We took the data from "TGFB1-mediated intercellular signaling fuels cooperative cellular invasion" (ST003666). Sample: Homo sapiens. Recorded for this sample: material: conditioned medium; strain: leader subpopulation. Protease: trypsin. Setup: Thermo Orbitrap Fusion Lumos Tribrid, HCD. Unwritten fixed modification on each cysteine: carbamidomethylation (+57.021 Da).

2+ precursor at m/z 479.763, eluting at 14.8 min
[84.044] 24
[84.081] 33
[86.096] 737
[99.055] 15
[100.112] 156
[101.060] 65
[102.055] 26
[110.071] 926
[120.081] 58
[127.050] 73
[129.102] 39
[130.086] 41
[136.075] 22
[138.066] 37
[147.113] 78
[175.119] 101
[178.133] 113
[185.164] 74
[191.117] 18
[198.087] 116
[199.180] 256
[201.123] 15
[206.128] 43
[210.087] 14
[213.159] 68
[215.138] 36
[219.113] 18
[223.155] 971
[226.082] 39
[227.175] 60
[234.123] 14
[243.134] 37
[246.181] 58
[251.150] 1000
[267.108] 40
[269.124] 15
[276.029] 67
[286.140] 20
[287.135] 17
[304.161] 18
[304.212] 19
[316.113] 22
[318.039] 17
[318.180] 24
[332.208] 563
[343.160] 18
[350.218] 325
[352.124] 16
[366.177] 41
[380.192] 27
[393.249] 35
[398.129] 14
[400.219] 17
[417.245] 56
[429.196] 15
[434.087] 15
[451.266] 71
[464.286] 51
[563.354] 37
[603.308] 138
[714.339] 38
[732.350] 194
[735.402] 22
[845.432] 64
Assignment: ILEGELER
Confidence: very likely
PTMs: none
Calculated monoisotopic mass: 957.5131 Da
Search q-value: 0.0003
Measured neutral mass: 957.511 Da
Termini: one end was not made by the enzyme
Matched peaks: Imm-E-H2O (84.044), Imm-L/I (86.096), Imm-E (102.055), y1+ (175.119), a2+ (199.180), b2+ (227.175), y2-NH3+ (287.135), y2+ (304.161), int EGE (316.113), y3-NH3+ (400.219), y3+ (417.245), int LEGE (429.196), y5+ (603.308), y6-H2O+ (714.339), y6+ (732.350), y7+ (845.432)